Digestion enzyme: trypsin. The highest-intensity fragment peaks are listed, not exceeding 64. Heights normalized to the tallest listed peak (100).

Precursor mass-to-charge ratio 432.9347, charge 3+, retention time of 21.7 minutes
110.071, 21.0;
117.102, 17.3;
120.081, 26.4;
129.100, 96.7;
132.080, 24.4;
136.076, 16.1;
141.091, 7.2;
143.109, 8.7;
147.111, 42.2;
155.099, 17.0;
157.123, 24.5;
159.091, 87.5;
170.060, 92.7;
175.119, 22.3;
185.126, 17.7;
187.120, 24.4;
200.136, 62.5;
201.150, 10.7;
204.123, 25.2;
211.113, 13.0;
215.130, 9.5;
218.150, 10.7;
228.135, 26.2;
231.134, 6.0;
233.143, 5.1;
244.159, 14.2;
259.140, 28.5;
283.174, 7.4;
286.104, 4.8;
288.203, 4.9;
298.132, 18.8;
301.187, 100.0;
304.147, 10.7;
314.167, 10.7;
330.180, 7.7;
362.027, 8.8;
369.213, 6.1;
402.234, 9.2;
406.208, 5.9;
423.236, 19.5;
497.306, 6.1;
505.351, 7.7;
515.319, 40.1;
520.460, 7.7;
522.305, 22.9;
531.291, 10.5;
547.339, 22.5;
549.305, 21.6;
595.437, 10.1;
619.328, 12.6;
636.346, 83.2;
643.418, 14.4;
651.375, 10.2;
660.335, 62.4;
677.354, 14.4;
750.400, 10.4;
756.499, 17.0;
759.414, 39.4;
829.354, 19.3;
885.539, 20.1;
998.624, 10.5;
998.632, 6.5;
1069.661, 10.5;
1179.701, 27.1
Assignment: VQALELKPSLAK
Posterior probability: 99%
Mods: none
Molecular formula: C59H105N15O17
Theoretical neutral mass: 1295.7813 Da
Cleavages seen: 8 of 11
Matched peaks:
110.071, 21.0 "n/a";
117.102, 17.3 "n/a";
120.081, 26.4 "n/a";
129.100, 96.7 "n/a";
132.080, 24.4 "n/a";
136.076, 16.1 "n/a";
141.091, 7.2 "n/a";
143.109, 8.7 "n/a";
147.111, 42.2 "y1";
155.099, 17.0 "n/a";
157.123, 24.5 "n/a";
159.091, 87.5 "n/a";
170.060, 92.7 "n/a";
175.119, 22.3 "n/a";
185.126, 17.7 "n/a";
187.120, 24.4 "n/a";
200.136, 62.5 "a2";
201.150, 10.7 "n/a";
204.123, 25.2 "n/a";
211.113, 13.0 "n/a";
215.130, 9.5 "n/a";
218.150, 10.7 "y2";
228.135, 26.2 "b2";
231.134, 6.0 "n/a";
233.143, 5.1 "n/a";
244.159, 14.2 "n/a";
259.140, 28.5 "n/a";
283.174, 7.4 "n/a";
286.104, 4.8 "n/a";
288.203, 4.9 "n/a";
298.132, 18.8 "n/a";
301.187, 100.0 "n/a";
304.147, 10.7 "n/a";
314.167, 10.7 "n/a";
330.180, 7.7 "n/a";
362.027, 8.8 "n/a";
369.213, 6.1 "n/a";
402.234, 9.2 "n/a";
406.208, 5.9 "n/a";
423.236, 19.5 "n/a";
497.306, 6.1 "y5-H2O";
505.351, 7.7 "n/a";
515.319, 40.1 "y5";
520.460, 7.7 "n/a";
522.305, 22.9 "n/a";
531.291, 10.5 "n/a";
547.339, 22.5 "n/a";
549.305, 21.6 "n/a";
595.437, 10.1 "n/a";
619.328, 12.6 "n/a";
636.346, 83.2 "n/a";
643.418, 14.4 "y6";
651.375, 10.2 "n/a";
660.335, 62.4 "n/a";
677.354, 14.4 "n/a";
750.400, 10.4 "n/a";
756.499, 17.0 "y7";
759.414, 39.4 "n/a";
829.354, 19.3 "n/a";
885.539, 20.1 "y8";
998.624, 10.5 "y9";
998.632, 6.5 "n/a";
1069.661, 10.5 "y10";
1179.701, 27.1 "y11-H2O"